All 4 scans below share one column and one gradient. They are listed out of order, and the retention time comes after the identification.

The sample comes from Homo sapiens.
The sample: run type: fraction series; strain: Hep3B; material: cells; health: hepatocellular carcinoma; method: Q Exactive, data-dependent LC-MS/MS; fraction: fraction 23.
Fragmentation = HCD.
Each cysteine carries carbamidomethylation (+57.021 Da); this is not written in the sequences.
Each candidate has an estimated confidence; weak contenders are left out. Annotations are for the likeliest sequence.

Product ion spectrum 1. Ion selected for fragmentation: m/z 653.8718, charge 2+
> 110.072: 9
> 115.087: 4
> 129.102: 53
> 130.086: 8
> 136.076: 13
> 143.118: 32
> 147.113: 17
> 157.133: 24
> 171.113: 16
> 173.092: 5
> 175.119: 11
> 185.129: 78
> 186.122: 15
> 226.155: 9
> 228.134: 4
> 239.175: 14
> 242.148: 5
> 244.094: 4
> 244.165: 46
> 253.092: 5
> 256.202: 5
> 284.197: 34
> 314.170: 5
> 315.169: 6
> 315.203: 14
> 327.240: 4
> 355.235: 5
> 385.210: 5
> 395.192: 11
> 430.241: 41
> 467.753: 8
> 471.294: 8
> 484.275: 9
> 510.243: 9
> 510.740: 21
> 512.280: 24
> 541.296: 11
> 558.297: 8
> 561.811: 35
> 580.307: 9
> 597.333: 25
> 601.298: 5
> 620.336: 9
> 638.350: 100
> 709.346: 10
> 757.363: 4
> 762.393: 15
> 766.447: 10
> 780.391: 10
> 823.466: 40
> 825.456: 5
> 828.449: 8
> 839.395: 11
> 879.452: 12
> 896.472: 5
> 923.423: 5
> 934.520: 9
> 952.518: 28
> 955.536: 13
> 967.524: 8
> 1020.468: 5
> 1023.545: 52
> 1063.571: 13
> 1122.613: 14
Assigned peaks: y1 +K = 147.113, y2 +P = 244.165, y3 +A = 315.203, y6 +PPE = 638.350, y8 +GK = 823.466, y9 +E = 952.518, y10 +A = 1023.545, y10^2 = 512.280, y11 +V = 1122.613, y11^2 = 561.811, y12^2 +A = 597.333, b2 +LA = 185.129, b3 +V = 284.197, b4 +A = 355.235, b5 +E = 484.275, b6 +G = 541.296, b8 +KP = 766.447, b11 +PEA = 1063.571, y1-18 = 129.102, y1-17 = 130.086, y2-18 = 226.155, y6-18 = 620.336, y9-18^2 = 467.753, a2 = 157.133, a3 = 256.202, a4 = 327.240, int(AV-28) = 143.118, int(AV) = 171.113, int(GK) = 186.122, int(AVA) = 242.148, int(EGK) = 315.169, int(PPEA) = 395.192
Peptide call: LAVAEGKPPEAPK
Estimated confidence: 0.99
Alternative assignments: -
Retention time: 14.4 min

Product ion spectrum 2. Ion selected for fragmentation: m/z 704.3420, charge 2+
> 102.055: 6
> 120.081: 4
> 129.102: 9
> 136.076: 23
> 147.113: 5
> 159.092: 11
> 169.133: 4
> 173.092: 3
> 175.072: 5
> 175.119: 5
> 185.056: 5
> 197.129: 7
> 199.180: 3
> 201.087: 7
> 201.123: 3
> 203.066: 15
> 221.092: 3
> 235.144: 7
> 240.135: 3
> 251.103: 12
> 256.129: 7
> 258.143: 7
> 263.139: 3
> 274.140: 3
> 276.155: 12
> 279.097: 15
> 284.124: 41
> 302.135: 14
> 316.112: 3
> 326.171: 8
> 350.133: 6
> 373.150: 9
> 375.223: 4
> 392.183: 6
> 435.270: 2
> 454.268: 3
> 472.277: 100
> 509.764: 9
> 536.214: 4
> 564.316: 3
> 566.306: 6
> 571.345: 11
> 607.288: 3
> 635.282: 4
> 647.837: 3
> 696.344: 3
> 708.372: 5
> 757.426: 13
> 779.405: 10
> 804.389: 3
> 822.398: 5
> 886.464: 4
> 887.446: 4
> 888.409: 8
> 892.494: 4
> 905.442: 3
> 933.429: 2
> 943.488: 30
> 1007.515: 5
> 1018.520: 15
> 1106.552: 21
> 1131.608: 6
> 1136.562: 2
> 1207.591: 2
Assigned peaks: y1 +K = 147.113, y2 +E = 276.155, y3 +V = 375.223, y4 +P = 472.277, y5 +V = 571.345, y6 +W = 757.426, y7 +E = 886.464, y8 +G = 943.488, y9 +Y = 1106.552, b2 +DS = 203.066, b3 +V = 302.135, y1-18 = 129.102, y2-18 = 258.143, y4-18 = 454.268, b2-18 = 185.056, b3-18 = 284.124, a2 = 175.072, a3 = 274.140, int(VP-28) = 169.133, int(VP) = 197.129, int(YG) = 221.092, int(VY-28) = 235.144, int(VY) = 263.139, int(PVE) = 326.171, int(YGE) = 350.133, int(GEW) = 373.150, int(YGEW) = 536.214, E immonium = 102.055, Y immonium = 136.076, W immonium = 159.092
Peptide call: DSVYGEWVPVEK
Estimated confidence: 0.99
Alternative assignments: -
Retention time: 26.4 min

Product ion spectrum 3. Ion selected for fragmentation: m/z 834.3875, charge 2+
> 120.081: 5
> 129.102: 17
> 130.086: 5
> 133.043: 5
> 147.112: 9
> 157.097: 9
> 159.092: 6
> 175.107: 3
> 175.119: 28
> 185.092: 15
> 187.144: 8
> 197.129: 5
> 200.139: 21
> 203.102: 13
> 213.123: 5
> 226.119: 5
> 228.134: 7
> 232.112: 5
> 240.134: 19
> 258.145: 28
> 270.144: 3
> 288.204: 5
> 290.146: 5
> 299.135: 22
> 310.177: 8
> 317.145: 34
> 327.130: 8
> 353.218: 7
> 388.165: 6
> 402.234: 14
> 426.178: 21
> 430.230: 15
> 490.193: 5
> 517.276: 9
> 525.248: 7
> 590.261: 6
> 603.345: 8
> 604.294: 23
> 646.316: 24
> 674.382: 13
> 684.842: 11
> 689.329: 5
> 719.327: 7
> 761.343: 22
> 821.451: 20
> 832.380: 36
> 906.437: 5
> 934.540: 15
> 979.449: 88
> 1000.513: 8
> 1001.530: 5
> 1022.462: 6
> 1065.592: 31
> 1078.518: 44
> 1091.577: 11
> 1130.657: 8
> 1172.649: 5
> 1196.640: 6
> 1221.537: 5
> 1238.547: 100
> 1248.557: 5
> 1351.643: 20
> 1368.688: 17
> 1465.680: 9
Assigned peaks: y1 +R = 175.119, y2 +D = 290.146, y4 +QV = 517.276, y5 +E = 646.316, y6 +D = 761.343, y7 +A = 832.380, y8 +F = 979.449, y9 +V = 1078.518, y10 +C = 1238.547, y11 +I = 1351.643, y12 +N = 1465.680, b2 +TT = 203.102, b3 +N = 317.145, b4 +I = 430.230, b5 +C = 590.261, b6 +V = 689.329, b9 +FAD = 1022.462, b2-18 = 185.092, b3-18 = 299.135, a2 = 175.107, a4 = 402.234, int(NI-28) = 200.139, int(NI) = 228.134, int(NIC) = 388.165, F immonium = 120.081, C(cam) immonium = 133.043
Peptide call: TTNICVFADEQVDR
Estimated confidence: 0.99
Alternative assignments: -
Retention time: 24.2 min

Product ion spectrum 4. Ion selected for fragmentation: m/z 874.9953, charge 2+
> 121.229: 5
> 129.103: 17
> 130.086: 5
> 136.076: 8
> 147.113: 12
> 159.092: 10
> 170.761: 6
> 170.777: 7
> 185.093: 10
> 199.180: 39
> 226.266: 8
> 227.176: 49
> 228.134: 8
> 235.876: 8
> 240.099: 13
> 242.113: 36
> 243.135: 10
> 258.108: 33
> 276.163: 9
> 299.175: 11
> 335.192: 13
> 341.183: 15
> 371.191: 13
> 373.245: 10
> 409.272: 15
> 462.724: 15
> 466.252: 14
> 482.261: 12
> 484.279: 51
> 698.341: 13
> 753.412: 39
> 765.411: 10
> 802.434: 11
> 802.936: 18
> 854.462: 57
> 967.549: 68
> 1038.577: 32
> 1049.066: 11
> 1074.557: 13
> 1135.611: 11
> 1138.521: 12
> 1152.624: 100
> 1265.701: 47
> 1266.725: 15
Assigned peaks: y1 +K = 147.113, y3 +TS = 335.192, y4 +F = 482.261, y7 +GTL = 753.412, y8 +T = 854.462, y9 +L = 967.549, y10 +A = 1038.577, y11 +N = 1152.624, y12 +I = 1265.701, b2 +IL = 227.176, b4 +EQ = 484.279, y1-18 = 129.103, y1-17 = 130.086, y11-17 = 1135.611, b7-17 = 765.411, a2 = 199.180, int(IN) = 228.134, int(EQ-18) = 240.099, int(LE) = 243.135, int(EQ) = 258.108, int(LEQ) = 371.191
Peptide call: ILEQINALTGTLFTSK
Estimated confidence: 0.99
Alternative assignments: -
Retention time: 35.1 min